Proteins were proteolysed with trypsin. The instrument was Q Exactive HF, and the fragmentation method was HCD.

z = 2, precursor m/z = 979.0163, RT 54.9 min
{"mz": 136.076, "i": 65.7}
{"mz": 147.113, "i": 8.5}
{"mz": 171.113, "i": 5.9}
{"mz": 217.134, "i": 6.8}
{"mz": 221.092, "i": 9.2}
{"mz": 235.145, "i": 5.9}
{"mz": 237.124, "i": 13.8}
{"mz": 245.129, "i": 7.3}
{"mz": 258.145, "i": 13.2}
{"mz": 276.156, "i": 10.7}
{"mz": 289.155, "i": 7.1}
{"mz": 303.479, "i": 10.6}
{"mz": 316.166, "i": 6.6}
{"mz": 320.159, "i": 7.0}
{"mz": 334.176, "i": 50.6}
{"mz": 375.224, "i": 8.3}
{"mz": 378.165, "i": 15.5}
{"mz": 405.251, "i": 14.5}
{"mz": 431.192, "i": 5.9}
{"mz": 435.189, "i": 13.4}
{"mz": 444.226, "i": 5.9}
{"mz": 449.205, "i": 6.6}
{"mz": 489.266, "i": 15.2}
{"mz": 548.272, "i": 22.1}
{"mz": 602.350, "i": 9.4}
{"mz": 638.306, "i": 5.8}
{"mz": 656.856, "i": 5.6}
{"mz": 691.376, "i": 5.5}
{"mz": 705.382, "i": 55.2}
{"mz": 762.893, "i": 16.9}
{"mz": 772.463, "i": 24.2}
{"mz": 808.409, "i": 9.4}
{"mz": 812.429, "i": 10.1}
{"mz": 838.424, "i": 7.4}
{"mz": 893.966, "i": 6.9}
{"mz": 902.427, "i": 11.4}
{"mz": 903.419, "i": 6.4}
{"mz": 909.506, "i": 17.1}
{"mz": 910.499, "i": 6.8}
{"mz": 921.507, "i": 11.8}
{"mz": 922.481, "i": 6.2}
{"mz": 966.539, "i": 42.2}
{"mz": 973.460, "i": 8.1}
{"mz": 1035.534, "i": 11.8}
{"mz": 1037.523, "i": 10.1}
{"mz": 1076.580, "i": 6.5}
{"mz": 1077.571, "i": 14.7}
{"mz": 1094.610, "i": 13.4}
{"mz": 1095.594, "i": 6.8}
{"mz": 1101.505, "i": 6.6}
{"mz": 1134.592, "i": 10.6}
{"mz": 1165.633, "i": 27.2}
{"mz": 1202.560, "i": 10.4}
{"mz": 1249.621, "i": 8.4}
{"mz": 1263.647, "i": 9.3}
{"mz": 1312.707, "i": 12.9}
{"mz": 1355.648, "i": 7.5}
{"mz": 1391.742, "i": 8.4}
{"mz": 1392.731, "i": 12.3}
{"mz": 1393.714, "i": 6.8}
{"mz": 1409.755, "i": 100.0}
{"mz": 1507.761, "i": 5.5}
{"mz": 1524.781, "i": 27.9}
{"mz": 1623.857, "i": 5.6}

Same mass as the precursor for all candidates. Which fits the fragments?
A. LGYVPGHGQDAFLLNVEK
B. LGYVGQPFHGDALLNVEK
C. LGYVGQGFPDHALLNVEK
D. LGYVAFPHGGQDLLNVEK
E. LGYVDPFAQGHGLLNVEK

Candidate E, LGYVDPFAQGHGLLNVEK. Looking at matched b and y ions, we get 15 for A, 15 for B, 14 for C, 14 for D and 20 for E.

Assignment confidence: 99%
Ion assignments: 136.076 Imm-Y, 147.113 y1, 171.113 b2, 217.134 PF-CO internal, 221.092 GY internal, 245.129 PF internal, 258.145 y2-H2O, 276.156 y2, 316.166 b3-H2O, 320.159 GYV internal, 334.176 b3, 375.224 y3, 378.165 YVD internal, 431.192 DPFA internal, 435.189 GYVD internal, 444.226 PFAQ internal, 489.266 y4, 548.272 b5, 602.350 y5, 638.306 PFAQGH internal, 656.856 y12²⁺, 705.382 y13²⁺, 762.893 y14²⁺, 772.463 y7, 812.429 y15²⁺, 893.966 y16²⁺, 966.539 y9, 1076.580 y10-H2O, 1077.571 y10-NH3, 1165.633 y11, 1312.707 y12, 1391.742 y13-H2O, 1392.731 y13-NH3, 1409.755 y13, 1507.761 y14-NH3, 1524.781 y14, 1623.857 y15